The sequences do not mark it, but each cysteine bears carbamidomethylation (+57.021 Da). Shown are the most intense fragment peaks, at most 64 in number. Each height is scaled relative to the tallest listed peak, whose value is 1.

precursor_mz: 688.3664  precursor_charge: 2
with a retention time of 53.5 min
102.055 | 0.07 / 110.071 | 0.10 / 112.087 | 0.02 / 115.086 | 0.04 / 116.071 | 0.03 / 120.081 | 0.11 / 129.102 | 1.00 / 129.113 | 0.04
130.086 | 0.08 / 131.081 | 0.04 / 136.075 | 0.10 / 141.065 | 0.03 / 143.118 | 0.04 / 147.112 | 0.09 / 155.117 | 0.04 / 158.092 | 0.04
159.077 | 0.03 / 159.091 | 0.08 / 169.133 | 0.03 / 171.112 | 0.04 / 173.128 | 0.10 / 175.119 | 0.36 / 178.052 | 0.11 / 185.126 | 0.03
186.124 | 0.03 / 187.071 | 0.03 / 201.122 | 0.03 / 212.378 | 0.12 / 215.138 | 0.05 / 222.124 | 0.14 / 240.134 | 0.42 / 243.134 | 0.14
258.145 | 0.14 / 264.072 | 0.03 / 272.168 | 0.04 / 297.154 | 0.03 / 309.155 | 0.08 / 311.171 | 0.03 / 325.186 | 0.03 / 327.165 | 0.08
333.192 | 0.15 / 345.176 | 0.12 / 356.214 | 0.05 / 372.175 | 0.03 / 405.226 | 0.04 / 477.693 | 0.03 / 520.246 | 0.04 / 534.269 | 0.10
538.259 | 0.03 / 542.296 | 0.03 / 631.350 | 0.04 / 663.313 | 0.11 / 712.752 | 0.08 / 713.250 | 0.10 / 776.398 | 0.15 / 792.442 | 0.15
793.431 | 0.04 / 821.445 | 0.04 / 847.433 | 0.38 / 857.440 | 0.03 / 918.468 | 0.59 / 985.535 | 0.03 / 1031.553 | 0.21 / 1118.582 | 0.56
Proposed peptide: EKSIAALEEVMR
Certainty: 0.99
Modified residues: none
Elemental formula: C58H102N16O20S
Calculated mass: 1374.7177 Da
Explained intensity: 53%
Neutral mass: 1374.718 Da
Residues whose order the peaks leave open: E1-K2, V10-M11
Annotation: {"918.47": "y8+", "1118.58": "y10+", "240.13": "b2-H2O+", "847.43": "y7+", "175.12": "y1+", "1031.55": "y9+", "776.40": "y6+", "258.15": "b2+", "243.13": "internal LE", "345.18": "b3+", "663.31": "y5+", "173.13": "internal SI-CO", "534.27": "y4+", "327.17": "b3-H2O+", "102.06": "a1+", "215.14": "internal LE-CO", "405.23": "y3+", "158.09": "y1-NH3+", "129.11": "imm. R", "201.12": "internal SI", "372.18": "internal LEE", "185.13": "internal IA", "112.09": "imm. R-NH3"}

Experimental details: The specimen is from Hyphomicrobium sp. MC8b. Recorded for this sample: strain: MC8b; material: cells; medium: mineral minimal medium; time: exponential phase; genome: PRJEB40967. Proteins were cut into peptides with trypsin. Instrument | Q Exactive HF.